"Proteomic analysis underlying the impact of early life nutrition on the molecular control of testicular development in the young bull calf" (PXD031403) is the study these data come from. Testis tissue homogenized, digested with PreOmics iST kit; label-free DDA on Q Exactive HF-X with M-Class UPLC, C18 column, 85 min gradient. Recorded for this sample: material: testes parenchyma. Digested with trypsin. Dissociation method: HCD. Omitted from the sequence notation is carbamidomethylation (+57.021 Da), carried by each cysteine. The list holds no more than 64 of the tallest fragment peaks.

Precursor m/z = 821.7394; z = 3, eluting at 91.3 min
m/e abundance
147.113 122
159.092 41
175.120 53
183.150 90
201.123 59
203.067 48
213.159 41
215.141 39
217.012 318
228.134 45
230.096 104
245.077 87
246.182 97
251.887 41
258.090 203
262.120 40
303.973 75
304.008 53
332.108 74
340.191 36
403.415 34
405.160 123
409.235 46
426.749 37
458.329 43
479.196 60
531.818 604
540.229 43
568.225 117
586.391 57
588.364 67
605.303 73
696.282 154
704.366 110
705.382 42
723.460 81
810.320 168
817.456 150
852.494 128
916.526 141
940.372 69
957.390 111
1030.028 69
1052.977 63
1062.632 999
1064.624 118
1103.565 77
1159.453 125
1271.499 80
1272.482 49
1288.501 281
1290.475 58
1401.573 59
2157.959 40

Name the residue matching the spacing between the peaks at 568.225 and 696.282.
Spacing 128.057 -> glutamine (Q), residue mass 128.059.

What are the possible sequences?
PCFYQNFSDEIPIEHQVLVK 99%

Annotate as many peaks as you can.
147.113	y1
246.182	y2
458.329	y4
586.391	y5
723.460	y6
852.494	y7
426.749	y7(2+)
1062.632	y9
531.818	y9(2+)
588.364	y10(2+)
1030.028	y17(2+)
1103.565	y18(2+)
258.090	b2
405.160	b3
568.225	b4
696.282	b5
810.320	b6
957.390	b7
1159.453	b9
1288.501	b10
1401.573	b11
1052.977	b17(2+)
940.372	b7-NH3
230.096	a2
540.229	a4
203.067	internal SD
213.159	internal VL
228.134	internal QV
245.077	internal DE
262.120	internal NF
332.108	internal SDE
605.303	internal PIEHQ

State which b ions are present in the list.
b2, b3, b4, b5, b6, b7, b9, b10, b11 and b17.

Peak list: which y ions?
y1, y2, y4, y5, y6, y7, y9, y10, y17 and y18.

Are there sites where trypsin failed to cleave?
Zero missed sites.

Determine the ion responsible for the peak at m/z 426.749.
m/z 426.749 is assigned as y7(2+), that is, the last 7 residues (EHQVLVK), charge 2+.